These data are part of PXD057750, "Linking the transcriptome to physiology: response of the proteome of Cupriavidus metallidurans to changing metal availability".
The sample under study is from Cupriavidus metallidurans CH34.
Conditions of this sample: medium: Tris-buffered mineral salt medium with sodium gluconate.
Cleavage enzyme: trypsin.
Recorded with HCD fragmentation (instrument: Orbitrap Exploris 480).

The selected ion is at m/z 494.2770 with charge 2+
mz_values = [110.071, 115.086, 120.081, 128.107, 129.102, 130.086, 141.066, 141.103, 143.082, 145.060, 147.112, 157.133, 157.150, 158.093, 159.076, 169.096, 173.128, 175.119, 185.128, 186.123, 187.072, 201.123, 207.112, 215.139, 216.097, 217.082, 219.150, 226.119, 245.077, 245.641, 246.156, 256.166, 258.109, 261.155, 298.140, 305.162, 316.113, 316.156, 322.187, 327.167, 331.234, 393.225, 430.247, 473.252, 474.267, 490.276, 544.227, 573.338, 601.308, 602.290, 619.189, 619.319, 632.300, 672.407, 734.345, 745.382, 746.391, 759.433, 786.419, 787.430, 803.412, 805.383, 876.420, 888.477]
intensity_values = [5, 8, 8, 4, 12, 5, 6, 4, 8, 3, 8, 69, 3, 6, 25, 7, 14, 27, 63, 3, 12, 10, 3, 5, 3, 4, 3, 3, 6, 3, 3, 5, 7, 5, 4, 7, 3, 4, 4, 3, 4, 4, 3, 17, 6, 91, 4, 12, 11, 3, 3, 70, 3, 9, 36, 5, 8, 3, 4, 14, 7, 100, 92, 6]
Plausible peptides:
  VTDVVEVAR, probability 90%
Modified residues: none; Chemical formula: C42H74N12O15; Calculated monoisotopic mass: 986.5397 Da; Explained intensity: 12%; Source protein: Citrate lyase beta subunit (CitE) (Rmet_2490, Q1LKF9); Residues: 115-123; Neutral mass: 986.539 Da; Stretches of unproven order: E6-V7
Marked peaks: y1-NH3 at 158.093, a2 at 173.128, y1 at 175.119, b2 at 201.123, y2 at 246.156, b3-H2O at 298.140, y4 at 474.267, y5 at 573.338, y6 at 672.407, y7 at 787.430, y8 at 888.477
Probable second peptide in the scan: IAADEPAFR/2 at m/z 495.26, with b2 at 185.128, b3 at 256.166, y2 at 322.187, y3 at 393.225, y4 at 490.276, y5 at 619.319, y6 at 734.345, y7 at 805.383, y8 at 876.420